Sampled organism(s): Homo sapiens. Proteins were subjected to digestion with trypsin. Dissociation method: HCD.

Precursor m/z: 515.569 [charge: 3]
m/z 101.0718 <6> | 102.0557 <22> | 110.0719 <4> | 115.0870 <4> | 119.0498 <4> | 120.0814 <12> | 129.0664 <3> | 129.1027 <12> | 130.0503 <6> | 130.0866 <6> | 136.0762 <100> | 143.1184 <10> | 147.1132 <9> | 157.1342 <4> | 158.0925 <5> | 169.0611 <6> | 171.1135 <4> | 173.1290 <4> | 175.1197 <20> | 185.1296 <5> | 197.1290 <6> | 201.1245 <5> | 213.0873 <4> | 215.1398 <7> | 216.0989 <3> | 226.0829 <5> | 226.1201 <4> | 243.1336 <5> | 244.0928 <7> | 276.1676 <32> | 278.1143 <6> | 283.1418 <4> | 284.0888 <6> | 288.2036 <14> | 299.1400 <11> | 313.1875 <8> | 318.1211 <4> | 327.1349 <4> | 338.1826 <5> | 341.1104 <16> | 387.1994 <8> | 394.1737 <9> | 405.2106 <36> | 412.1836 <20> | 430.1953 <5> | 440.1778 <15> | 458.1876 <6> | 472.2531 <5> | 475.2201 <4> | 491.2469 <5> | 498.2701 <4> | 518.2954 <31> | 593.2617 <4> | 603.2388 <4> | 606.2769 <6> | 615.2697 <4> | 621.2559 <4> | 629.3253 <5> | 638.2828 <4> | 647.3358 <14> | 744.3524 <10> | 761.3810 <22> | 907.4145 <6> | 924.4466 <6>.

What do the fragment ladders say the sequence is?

The precursor sits at m/z 515.569 with charge 3+, so the neutral mass is 1543.685 Da.

Here is the y series, read from the C-terminus and starting from water plus a proton (19.018):
y1 175.1197: +156.1019 = R
y2 276.1676: +101.0479 = T
y3 405.2106: +129.0430 = E
y4 518.2954: +113.0848 = L/I
y5 647.3358: +129.0404 = E
y6 761.3810: +114.0452 = N
y7 924.4466: +163.0656 = Y
The last y ion falls 620.25 short of MH+, which corresponds to residues left unassigned

b-ion ladder, read starting at the N-terminus, from a single proton (1.007):
b 458.1876: +457.1803 = residues left unassigned
b 621.2559: +163.0683 = Y

So far the sequence reads [457.1803]YYNELETR, with masses in place of the unread parts. Leu and Ile weigh the same, so both are written L.

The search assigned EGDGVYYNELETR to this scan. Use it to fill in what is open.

457.1803 = EGDGV (calculated 457.181)
Whole peptide: calculated 1543.679 Da, measured 1543.685.

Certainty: 0.99
Labelled peaks: 102.0557 (a1); 136.0762 (Imm-Y); 158.0925 (y1-NH3); 169.0611 (b2-H2O); 175.1197 (y1); 215.1398 (int. EL-CO); 216.0989 (int. NE-CO); 226.0829 (int. NE-H2O); 243.1336 (int. EL); 244.0928 (int. NE); 276.1676 (y2); 278.1143 (int. YN); 284.0888 (b3-H2O); 299.1400 (int. YY-CO); 327.1349 (int. YY); 341.1104 (b4-H2O); 387.1994 (y3-H2O); 405.2106 (y3); 430.1953 (a5); 440.1778 (b5-H2O); 458.1876 (b5); 518.2954 (y4); 593.2617 (a6); 603.2388 (b6-H2O); 621.2559 (b6); 629.3253 (y5-H2O); 647.3358 (y5); 744.3524 (y6-NH3); 761.3810 (y6); 907.4145 (y7-NH3); 924.4466 (y7)